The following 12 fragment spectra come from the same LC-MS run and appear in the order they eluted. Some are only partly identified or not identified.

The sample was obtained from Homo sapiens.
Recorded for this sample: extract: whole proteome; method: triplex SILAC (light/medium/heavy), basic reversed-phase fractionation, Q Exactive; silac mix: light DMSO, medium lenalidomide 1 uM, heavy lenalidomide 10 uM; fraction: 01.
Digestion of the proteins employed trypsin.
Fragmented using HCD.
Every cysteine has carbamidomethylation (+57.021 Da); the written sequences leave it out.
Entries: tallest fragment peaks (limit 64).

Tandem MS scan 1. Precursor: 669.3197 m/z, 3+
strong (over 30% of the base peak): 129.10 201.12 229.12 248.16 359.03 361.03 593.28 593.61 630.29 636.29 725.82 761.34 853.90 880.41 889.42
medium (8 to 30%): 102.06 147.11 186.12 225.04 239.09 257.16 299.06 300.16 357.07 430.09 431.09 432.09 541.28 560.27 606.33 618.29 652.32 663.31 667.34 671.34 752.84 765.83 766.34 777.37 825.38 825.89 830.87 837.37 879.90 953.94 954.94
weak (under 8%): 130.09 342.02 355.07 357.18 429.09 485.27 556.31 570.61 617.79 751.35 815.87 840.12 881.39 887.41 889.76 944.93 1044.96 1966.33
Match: VEAGKASEDRGEAGGSQETK [99%]
Peak assignments: imm. E = 102.06, y1-H2O = 129.10, y1-NH3 = 130.09, y1 = 147.11, int GK = 186.12, a2 = 201.12, b2 = 229.12, y2 = 248.16, int AGK = 257.16, b3 = 300.16, b4 = 357.18, b5 = 485.27, b6 = 556.31, y11++ = 560.27, y18+++ = 593.28, y18+++ isotope = 593.61, y12++ = 617.79, y12++ isotope = 618.29, parent-H2O+++ = 663.31, y14++ = 725.82, b16++ = 751.35, y15++ = 761.34, y8 = 777.37, y16++ = 825.38, y16++ isotope = 825.89, y17++ = 853.90, b18++ = 879.90, y18-H2O++ = 880.41, b9 = 887.41, y18++ = 889.42, y19-H2O++ = 944.93, y19++ = 953.94

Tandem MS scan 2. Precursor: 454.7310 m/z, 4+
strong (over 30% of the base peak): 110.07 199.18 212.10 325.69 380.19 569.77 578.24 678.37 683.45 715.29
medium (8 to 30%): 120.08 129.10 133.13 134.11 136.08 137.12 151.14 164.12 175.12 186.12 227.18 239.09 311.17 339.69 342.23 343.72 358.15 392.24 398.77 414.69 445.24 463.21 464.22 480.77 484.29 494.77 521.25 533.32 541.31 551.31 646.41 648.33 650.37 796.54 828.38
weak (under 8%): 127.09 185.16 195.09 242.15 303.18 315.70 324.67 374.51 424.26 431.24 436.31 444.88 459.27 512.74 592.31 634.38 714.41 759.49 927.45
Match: VLRDGHPNVLHDCQR [99%]
Peak assignments: imm. H = 110.07, y1 = 175.12, a2 = 185.16, int GH = 195.09, int PN = 212.10, y2 = 303.18, int PNV = 311.17, b6++ = 339.69, y5++ = 358.15, y9+++ = 380.19, y6++ = 414.69, y11+++ = 444.88, b8++ = 445.24, y3 = 463.21, b4 = 484.29, b9++ = 494.77, y8-NH3++ = 512.74, y8++ = 521.25, b5 = 541.31, b10++ = 551.31, y9++ = 569.77, y4 = 578.24, a6 = 650.37, b6 = 678.37, y5 = 715.29, y6 = 828.38, y7 = 927.45

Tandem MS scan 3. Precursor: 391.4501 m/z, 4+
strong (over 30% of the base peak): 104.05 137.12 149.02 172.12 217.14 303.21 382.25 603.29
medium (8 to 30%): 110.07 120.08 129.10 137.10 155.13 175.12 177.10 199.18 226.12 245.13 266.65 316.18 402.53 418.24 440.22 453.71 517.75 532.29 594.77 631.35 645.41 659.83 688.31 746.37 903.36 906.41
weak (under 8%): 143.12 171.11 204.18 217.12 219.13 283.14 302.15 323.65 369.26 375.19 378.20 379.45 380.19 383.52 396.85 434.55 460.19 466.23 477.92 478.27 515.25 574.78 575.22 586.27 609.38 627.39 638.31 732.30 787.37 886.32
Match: MILGNKCDVNDKR [99%]
Peak assignments: imm. M = 104.05, int LG-CO = 143.12, int LG = 171.11, y1 = 175.12, a2 = 217.14, b2 = 245.13, y4++ = 266.65, y10++++ = 302.15, y2 = 303.21, y5++ = 316.18, y9+++ = 383.52, y10+++ = 402.53, y3 = 418.24, y11+++ = 440.22, y7++ = 453.71, int GNKC = 460.19, y12+++ = 477.92, y4-NH3 = 515.25, y8++ = 517.75, y4 = 532.29, y9++ = 574.78, y10-NH3++ = 594.77, y10++ = 603.29, y5 = 631.35, y11++ = 659.83, y6 = 746.37, y7 = 906.41

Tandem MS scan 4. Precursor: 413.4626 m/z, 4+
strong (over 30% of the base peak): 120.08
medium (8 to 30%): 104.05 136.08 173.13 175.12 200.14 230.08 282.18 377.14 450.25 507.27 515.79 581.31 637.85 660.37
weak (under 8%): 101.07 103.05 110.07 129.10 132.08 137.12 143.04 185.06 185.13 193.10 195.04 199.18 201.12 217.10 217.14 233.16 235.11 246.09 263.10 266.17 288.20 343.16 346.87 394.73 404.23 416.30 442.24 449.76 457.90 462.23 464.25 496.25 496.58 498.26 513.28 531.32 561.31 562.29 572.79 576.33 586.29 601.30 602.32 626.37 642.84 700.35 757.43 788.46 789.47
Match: FDNLMNQKEDKLR [99%]
Peak assignments: imm. Q = 101.07, imm. M = 104.05, imm. F = 120.08, y1 = 175.12, y3-NH3++ = 200.14, int DN = 230.08, a2 = 235.11, int MN = 246.09, b2 = 263.10, y4++ = 266.17, y2 = 288.20, int DNL = 343.16, b3 = 377.14, y6++ = 394.73, y3 = 416.30, y7-H2O++ = 449.76, y7-NH3++ = 450.25, y8-NH3++ = 507.27, y8++ = 515.79, y4 = 531.32, y9-NH3++ = 572.79, y9++ = 581.31, y10++ = 637.85, y5 = 660.37, y6 = 788.46

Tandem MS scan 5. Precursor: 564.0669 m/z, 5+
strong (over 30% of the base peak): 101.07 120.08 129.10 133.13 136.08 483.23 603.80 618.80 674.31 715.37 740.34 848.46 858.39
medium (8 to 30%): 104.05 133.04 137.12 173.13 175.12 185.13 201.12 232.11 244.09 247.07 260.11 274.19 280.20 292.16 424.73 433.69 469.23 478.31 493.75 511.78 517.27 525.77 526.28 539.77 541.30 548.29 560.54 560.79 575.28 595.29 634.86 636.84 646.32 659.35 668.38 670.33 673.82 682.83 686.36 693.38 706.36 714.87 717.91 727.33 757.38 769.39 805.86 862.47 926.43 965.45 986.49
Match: KKN(deam)GNYCVLQMDQSYKPDENEVR [80%] or KKNGN(deam)YCVLQMDQSYKPDENEVR [15%]
These differ only in where the modification sits.
Peak assignments (top candidate): imm. Q = 101.07, imm. M = 104.05, b2++ = 129.10, imm. C(cam) = 133.04, imm. Y = 136.08, y1 = 175.12, int CV-CO = 232.11, int DQ = 244.09, int MD = 247.07, int CV = 260.11, y2 = 274.19, int YK = 292.16, b7++ = 433.69, b8++ = 483.23, y8++ = 493.75, y4 = 517.27, b9++ = 539.77, y9++ = 575.28, b10-NH3++ = 595.29, b10++ = 603.80, y10++ = 618.80, y5 = 646.32, y11-H2O++ = 673.82, y11-NH3++ = 674.31, y11++ = 682.83, y12++ = 740.34, y13++ = 805.86, y7 = 858.39, y15++ = 926.43, b8 = 965.45, y8 = 986.49

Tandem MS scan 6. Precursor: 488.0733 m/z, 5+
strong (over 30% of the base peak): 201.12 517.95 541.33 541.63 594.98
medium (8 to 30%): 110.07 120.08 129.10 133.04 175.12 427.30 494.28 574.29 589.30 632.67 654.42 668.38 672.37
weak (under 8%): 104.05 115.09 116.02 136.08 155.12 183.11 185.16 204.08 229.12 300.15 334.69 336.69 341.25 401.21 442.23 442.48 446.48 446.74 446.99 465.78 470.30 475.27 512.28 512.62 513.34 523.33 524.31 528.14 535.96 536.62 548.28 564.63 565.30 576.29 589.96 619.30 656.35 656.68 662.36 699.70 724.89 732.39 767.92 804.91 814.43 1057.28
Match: KLVEALCAAGHRAELLRFPER [99%]
Peak assignments: imm. H = 110.07, imm. F = 120.08, imm. C(cam) = 133.04, y1 = 175.12, int VE-CO = 201.12, int VE = 229.12, int VEA = 300.15, b3 = 341.25, y3 = 401.21, y7++ = 465.78, b4 = 470.30, y11+++ = 475.27, y12+++ = 494.28, a5 = 513.34, y13+++ = 517.95, b5-H2O = 523.33, b5-NH3 = 524.31, b5 = 541.33, y14+++ = 541.63, y4 = 548.28, y15+++ = 594.98, y16+++ = 632.67, b6 = 654.42, y17+++ = 656.35, y17+++ isotope = 656.68, y19+++ = 732.39, y13-NH3++ = 767.92

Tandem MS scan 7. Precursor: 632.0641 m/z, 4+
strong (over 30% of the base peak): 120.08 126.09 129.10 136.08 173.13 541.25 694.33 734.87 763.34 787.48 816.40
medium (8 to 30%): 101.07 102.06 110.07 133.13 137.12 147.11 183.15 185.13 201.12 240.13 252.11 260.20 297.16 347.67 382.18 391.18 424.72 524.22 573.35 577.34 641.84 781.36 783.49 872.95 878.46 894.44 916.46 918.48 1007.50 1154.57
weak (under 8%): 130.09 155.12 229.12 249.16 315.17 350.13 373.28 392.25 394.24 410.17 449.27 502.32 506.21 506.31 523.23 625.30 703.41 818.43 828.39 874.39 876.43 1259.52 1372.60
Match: HNGTGGK(ac)SIYGEKFEDENFILK [90%] or (ac)-HNGTGGKSIYGEKFEDENFILK [10%]
These differ only in where the modification sits.
Peak assignments (top candidate): imm. E = 102.06, imm. H = 110.07, imm. F = 120.08, imm. K(ac)-NH3 = 126.09, y1-H2O = 129.10, y1-NH3 = 130.09, imm. Y = 136.08, y1 = 147.11, int SI-CO = 173.13, int SI = 201.12, b2 = 252.11, y2 = 260.20, int GK(ac)S-H2O = 297.16, int GK(ac)S = 315.17, b7++ = 347.67, int YGE = 350.13, y3 = 373.28, b8-H2O++ = 382.18, b8++ = 391.18, b4 = 410.17, b6-H2O = 506.21, b6 = 524.22, y10++ = 641.84, b7 = 694.33, y12++ = 734.87, b8 = 781.36, y13++ = 816.40, b9-H2O = 876.43, y7 = 878.46, b9 = 894.44, y15++ = 916.46, y8 = 1007.50, y9 = 1154.57

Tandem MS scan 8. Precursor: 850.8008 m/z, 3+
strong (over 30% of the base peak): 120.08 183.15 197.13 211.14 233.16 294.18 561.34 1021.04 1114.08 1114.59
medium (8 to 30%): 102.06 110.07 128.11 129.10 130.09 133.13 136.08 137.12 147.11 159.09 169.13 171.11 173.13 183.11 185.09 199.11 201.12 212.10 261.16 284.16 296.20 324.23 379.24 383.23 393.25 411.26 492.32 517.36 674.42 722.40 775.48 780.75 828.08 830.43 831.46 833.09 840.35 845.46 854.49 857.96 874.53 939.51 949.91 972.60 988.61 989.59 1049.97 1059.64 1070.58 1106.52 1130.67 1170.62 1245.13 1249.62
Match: PLISVYSEKGESSGKNVTLPAVFK [99%]
Peak assignments: imm. E = 102.06, imm. F = 120.08, y1-H2O = 129.10, y1-NH3 = 130.09, imm. Y = 136.08, y1 = 147.11, int AV = 171.11, int IS-CO = 173.13, int IS-H2O = 183.11, a2 = 183.15, y3++ = 197.13, int IS = 201.12, b2 = 211.14, y2 = 294.18, b3 = 324.23, y7-H2O++ = 379.24, int TLPA = 383.23, y3 = 393.25, b4 = 411.26, b5-H2O = 492.32, y5 = 561.34, y6 = 674.42, y7 = 775.48, y16++ = 831.46, y8 = 874.53, y18++ = 939.51, y19++ = 1021.04, y20++ = 1070.58, y21++ = 1114.08, y21++ isotope = 1114.59, y22++ = 1170.62

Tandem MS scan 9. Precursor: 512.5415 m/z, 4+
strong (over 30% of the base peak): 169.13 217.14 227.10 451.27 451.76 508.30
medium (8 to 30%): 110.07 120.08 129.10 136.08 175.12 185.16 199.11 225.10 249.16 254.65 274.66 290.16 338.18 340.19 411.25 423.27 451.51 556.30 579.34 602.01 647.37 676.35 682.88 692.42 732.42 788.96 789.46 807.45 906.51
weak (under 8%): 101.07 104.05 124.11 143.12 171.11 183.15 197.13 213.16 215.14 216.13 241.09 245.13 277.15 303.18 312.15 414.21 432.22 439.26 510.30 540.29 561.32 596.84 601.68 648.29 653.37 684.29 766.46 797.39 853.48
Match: LMPEIVATASKVDIAPHVR [99%]
Peak assignments: imm. M = 104.05, imm. H = 110.07, y1 = 175.12, a2 = 217.14, b2 = 245.13, y4++ = 254.65, int PEI = 340.19, y3 = 411.25, int PEIV = 439.26, y17++++ = 451.51, y17++++ isotope = 451.76, y4 = 508.30, int PEIVA = 510.30, y10++ = 561.32, y5 = 579.34, y11++ = 596.84, y17+++ = 601.68, y17+++ isotope = 602.01, y12++ = 647.37, y13++ = 682.88, y6 = 692.42, y14++ = 732.42, y15++ = 788.96, y15++ isotope = 789.46, y7 = 807.45, y16++ = 853.48, y8 = 906.51

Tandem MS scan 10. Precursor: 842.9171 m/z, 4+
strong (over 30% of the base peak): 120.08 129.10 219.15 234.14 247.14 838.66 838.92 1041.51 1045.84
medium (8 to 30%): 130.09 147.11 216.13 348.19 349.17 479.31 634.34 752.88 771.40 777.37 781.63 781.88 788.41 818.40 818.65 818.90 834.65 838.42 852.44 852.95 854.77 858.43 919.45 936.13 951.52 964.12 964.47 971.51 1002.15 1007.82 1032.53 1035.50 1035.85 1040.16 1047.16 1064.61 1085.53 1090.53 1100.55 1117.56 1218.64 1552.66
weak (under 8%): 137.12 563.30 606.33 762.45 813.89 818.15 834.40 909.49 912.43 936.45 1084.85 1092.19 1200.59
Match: VFTESEDRTASAEEIKAFEKELSHATIDSK [99%]
Peak assignments: imm. F = 120.08, y1-H2O = 129.10, y1-NH3 = 130.09, y1 = 147.11, y2-H2O = 216.13, a2 = 219.15, y2 = 234.14, b2 = 247.14, b3 = 348.19, y3 = 349.17, y5 = 563.30, y16+++ = 606.33, y6 = 634.34, y13++ = 752.88, y7 = 771.40, y14++ = 788.41, y29++++ = 818.15, y29++++ isotope = 818.40, y29++++ 2nd isotope = 818.65, y29++++ 3rd isotope = 818.90, parent-H2O++++ = 838.42, parent-NH3++++ = 838.66, parent-NH3++++ isotope = 838.92, y15++ = 852.44, y15++ isotope = 852.95, y8 = 858.43, b24+++ = 912.43, b25+++ = 936.13, y9 = 971.51, y27+++ = 1007.82, y28+++ = 1041.51, b28+++ = 1045.84, y29+++ = 1090.53, y10 = 1100.55, b14 = 1552.66

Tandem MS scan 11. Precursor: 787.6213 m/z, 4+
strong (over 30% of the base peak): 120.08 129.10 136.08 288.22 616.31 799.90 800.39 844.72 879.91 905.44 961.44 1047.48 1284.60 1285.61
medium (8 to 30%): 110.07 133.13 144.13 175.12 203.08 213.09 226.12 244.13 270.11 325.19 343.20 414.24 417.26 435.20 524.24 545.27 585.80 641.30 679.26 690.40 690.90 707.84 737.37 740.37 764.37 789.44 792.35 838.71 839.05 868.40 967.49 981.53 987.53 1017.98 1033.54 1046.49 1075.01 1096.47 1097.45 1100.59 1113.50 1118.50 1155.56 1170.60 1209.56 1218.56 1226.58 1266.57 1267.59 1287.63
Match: DKVAMAPDGNGGLYCALEDHKILEDMER [99%]
Peak assignments: imm. H = 110.07, imm. Y = 136.08, y1 = 175.12, int AM = 203.08, int PD = 213.09, b2-H2O = 226.12, b2 = 244.13, int PDG = 270.11, b3-H2O = 325.19, b3 = 343.20, b4 = 414.24, y3 = 435.20, b5 = 545.27, y9++ = 585.80, b6 = 616.31, y15+++ = 641.30, y11++ = 707.84, y12++ = 764.37, y6 = 792.35, y13++ = 799.90, y13++ isotope = 800.39, y22+++ = 844.72, y23+++ = 868.40, y14++ = 879.91, y7 = 905.44, y15++ = 961.44, y16++ = 1017.98, y8 = 1033.54, y17++ = 1046.49, y18++ = 1075.01, b12-NH3 = 1096.47, b12 = 1113.50, y9 = 1170.60, b13-NH3 = 1209.56, b13 = 1226.58, y22++ = 1266.57

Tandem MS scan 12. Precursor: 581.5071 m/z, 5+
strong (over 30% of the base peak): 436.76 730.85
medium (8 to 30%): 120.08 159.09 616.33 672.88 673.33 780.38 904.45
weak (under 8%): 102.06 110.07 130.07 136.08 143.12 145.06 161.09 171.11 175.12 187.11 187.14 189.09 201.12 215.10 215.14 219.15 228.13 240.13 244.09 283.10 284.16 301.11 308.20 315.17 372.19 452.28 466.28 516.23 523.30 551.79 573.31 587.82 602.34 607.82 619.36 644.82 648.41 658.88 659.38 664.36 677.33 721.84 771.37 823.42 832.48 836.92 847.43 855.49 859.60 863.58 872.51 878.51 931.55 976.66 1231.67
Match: RKLTWFVNEGLVDGWDDPRFPTVR [99%]
Peak assignments: imm. E = 102.06, imm. F = 120.08, int GL-CO = 143.12, imm. W = 159.09, int GL = 171.11, y1 = 175.12, int VD-CO = 187.11, int LT-CO = 187.14, int TV = 201.12, int VD = 215.10, int LT = 215.14, y4-NH3++ = 228.13, int NEG-H2O = 283.10, int NEG = 301.11, y7++ = 436.76, b7++ = 466.28, b8++ = 523.30, y9++ = 551.79, b9++ = 587.82, y5-NH3 = 602.34, b10-NH3++ = 607.82, b10++ = 616.33, y5 = 619.36, y10++ = 644.82, b11-NH3++ = 664.36, b11++ = 672.88, y11++ = 673.33, y12-H2O++ = 721.84, y12++ = 730.85, y13++ = 780.38, b6 = 832.48, y14++ = 836.92, y7-NH3 = 855.49, y7 = 872.51, b7 = 931.55, b10 = 1231.67